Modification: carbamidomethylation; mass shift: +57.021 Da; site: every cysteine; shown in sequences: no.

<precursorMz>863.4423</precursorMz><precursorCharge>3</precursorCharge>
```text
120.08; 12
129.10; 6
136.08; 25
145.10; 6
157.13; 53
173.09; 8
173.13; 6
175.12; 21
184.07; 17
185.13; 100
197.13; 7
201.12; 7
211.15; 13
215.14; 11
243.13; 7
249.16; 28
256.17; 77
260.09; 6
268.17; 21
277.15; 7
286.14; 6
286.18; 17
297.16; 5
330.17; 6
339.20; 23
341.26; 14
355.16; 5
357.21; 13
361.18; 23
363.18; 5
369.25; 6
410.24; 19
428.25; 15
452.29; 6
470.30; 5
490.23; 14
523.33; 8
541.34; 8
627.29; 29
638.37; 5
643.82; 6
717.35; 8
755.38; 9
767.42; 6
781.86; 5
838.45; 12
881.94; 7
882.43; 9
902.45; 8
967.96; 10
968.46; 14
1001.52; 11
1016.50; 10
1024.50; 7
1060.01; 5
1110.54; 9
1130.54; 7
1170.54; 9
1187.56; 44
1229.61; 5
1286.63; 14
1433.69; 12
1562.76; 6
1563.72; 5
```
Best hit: LAAITALGDSLEFVGNNFKHEGER
Confidence: high, 99%
Error: +0.8 ppm | Matched intensity: 76% | Backbone bonds with an ion: 19 of 23 | Protein: Importin-95 (NCU02011, Q7SFM1) | Organism: Neurospora crassa | Stretches of unproven order: L1-A2, G8-D9, S10-L11, G22-E23
Peak annotations: F immonium = 120.08; int. TA-CO = 145.10; a2 = 157.13; int. TA = 173.09; int. SL-CO = 173.13; y1 = 175.12; b2 = 185.13; int. IT-H2O = 197.13; int. SL = 201.12; int. IT = 215.14; int. LE = 243.13; b3 = 256.17; int. GDS = 260.09; int. AIT-H2O = 268.17; int. LGD = 286.14; int. AIT = 286.18; int. SLE = 330.17; a4 = 341.26; int. AAIT = 357.21; y3 = 361.18; b4 = 369.25; b5-H2O = 452.29; b5 = 470.30; y4 = 490.23; b6-H2O = 523.33; b6 = 541.34; y5 = 627.29; y11++ = 643.82; y12++ = 717.35; y6 = 755.38; y13++ = 781.86; y15++ = 881.94; y15++ isotope = 882.43; y7 = 902.45; y17++ = 967.96; y17++ isotope = 968.46; y8 = 1016.50; y18++ = 1024.50; y19++ = 1060.01; y20++ = 1110.54; y9 = 1130.54; y10-NH3 = 1170.54; y10 = 1187.56; y23-NH3++ = 1229.61; y11 = 1286.63; y12 = 1433.69

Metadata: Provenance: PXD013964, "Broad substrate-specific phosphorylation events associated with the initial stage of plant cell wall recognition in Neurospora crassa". Species sampled: Neurospora crassa. Enzyme: trypsin. The peptides were measured on Q Exactive.